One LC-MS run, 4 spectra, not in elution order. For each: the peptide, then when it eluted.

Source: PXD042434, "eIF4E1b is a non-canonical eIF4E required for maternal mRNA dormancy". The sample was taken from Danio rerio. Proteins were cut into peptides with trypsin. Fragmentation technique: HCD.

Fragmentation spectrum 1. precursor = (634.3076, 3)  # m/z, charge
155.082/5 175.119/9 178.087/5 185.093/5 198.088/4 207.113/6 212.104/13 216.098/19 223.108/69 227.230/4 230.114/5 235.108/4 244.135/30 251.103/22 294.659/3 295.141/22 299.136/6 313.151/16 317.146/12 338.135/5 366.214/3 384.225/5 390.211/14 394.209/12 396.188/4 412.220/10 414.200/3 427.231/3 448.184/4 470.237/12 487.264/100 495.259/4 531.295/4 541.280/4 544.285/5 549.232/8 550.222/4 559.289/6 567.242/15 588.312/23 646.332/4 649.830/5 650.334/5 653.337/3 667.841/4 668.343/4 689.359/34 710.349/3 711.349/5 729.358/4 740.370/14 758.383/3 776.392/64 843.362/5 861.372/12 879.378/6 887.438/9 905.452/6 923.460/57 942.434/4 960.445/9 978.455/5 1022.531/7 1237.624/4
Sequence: SYSQTPGGTVFSTTPGGTR
Est. probability: 99%
What each peak is:
y5+ 487.264
a2+ 223.108
y8+ 776.392
y9+ 923.460
y7+ 689.359
y5++ 244.135
y6+ 588.312
b2+ 251.103
internal SQ 216.098
internal TPGG 313.151
b5+ 567.242
y4+ 390.211
internal PGG 212.104
y5-NH3+ 470.237
b9-H2O+ 861.372
internal SQT 317.146
internal PGGTV 412.220
y1+ 175.119
b10-H2O+ 960.445
b5-H2O+ 549.232
y10+ 1022.531
b9+ 879.378
internal SQT-H2O 299.136
internal PGGTVF 559.289
internal FS-CO 207.113
y9-H2O+ 905.452
b3+ 338.135
internal QT 230.114
b10+ 978.455
internal PG 155.082
y14++ M+1 668.343
b4-H2O+ 448.184
internal FS 235.108
internal SQ-H2O 198.088
y14++ 667.841
y13+ 1237.624
y8-H2O+ 758.383
y6++ 294.659
internal SQTP 414.200
RT: 59.5 min

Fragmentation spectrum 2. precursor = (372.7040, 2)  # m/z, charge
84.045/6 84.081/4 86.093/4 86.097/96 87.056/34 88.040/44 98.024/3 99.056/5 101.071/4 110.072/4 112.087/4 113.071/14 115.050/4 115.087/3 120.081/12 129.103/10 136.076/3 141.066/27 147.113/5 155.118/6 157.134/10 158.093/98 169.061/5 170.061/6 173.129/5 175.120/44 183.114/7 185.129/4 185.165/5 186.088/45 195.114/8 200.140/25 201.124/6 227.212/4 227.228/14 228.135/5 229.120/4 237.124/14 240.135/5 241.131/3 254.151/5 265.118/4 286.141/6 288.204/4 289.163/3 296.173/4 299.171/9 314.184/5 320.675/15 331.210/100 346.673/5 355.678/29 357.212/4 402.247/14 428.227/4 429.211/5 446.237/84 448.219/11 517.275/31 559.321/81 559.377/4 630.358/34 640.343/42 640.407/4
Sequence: NALN(deam)GVR
Est. probability: 99%
What each peak is:
y3+ 331.210
a2+ 158.093
L/I immonium 86.097
y4+ 446.237
y5+ 559.321
b2+ 186.088
y1+ 175.120
y6+ 630.358
a1+ 87.056
internal AL-CO 157.134
b3+ 299.171
internal LN(deam)G 286.141
internal LN(deam)-CO 201.124
y4-NH3+ 429.211
b2-NH3+ 169.061
y3-NH3+ 314.184
y4-H2O+ 428.227
internal AL 185.129
internal LN(deam) 229.120
R-NH3 immonium 112.087
RT: 28.0 min

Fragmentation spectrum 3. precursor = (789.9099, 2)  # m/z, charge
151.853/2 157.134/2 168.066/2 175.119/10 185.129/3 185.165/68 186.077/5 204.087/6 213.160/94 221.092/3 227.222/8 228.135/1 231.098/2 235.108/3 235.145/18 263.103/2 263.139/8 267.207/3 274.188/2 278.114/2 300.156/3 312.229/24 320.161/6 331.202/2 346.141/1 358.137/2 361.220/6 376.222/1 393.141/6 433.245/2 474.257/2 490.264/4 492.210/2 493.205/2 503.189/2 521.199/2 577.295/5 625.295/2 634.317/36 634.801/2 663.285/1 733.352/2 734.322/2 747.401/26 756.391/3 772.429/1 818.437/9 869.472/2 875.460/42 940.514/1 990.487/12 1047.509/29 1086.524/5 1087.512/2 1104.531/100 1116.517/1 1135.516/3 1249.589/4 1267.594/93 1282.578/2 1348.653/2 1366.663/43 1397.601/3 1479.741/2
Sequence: VIVYGGN(deam)GALGSESVR
Est. probability: 99%
What each peak is:
y12+ 1104.531
b2+ 213.160
y13+ 1267.594
a2+ 185.165
y14+ 1366.663
y9+ 875.460
y6+ 634.317
y11+ 1047.509
y7+ 747.401
b3+ 312.229
internal VY-CO 235.145
y10+ 990.487
y1+ 175.119
y8+ 818.437
internal VY 263.139
y3+ 361.220
internal YGGN(deam) 393.141
internal VYG 320.161
y5+ 577.295
y12-H2O+ 1086.524
y13-H2O+ 1249.589
y4+ 490.264
internal YG 221.092
internal AL 185.129
internal AL-CO 157.134
y12-NH3+ 1087.512
internal YGG 278.114
internal IVYG 433.245
y2+ 274.188
y13-H2O++ 625.295
y14-H2O+ 1348.653
y15+ 1479.741
internal IVY 376.222
RT: 64.5 min

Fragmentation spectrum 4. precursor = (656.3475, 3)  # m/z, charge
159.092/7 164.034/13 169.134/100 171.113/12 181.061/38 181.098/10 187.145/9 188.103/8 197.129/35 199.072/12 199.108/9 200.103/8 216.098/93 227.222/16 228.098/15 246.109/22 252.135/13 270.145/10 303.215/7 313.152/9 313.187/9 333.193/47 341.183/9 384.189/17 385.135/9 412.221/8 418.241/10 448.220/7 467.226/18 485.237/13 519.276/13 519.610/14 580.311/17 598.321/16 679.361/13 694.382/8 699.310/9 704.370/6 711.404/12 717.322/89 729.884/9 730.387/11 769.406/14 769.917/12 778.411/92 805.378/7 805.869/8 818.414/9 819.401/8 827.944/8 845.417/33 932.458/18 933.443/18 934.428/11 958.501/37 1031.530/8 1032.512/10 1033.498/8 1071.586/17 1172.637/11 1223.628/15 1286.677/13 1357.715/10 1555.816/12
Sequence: SQPVPTANTIIKPGDDWK
Est. probability: 99%
What each peak is:
internal PV-CO 169.134
b2+ 216.098
y14++ 778.411
y6+ 717.322
y2+ 333.193
y8+ 958.501
internal PV 197.129
y7+ 845.417
internal PVPTAN 580.311
internal PTAN 384.189
y9+ 1071.586
internal PTANTI 598.321
y14-H2O++ 769.406
internal PTANT 485.237
y12++ 679.361
internal PTA-H2O 252.135
y11+ 1286.677
b2-NH3+ 199.072
y14+ 1555.816
internal PT-CO 171.113
y13++ M+1 730.387
y10+ 1172.637
internal PT-H2O 181.098
y12+ 1357.715
internal PTA 270.145
y6-H2O+ 699.310
internal PT 199.108
b3+ 313.152
y13++ 729.884
internal PGDD 385.135
a2+ 188.103
b14-NH3++ 694.382
y15++ 827.944
b4+ 412.221
W immonium 159.092
y3+ 448.220
RT: 64.5 min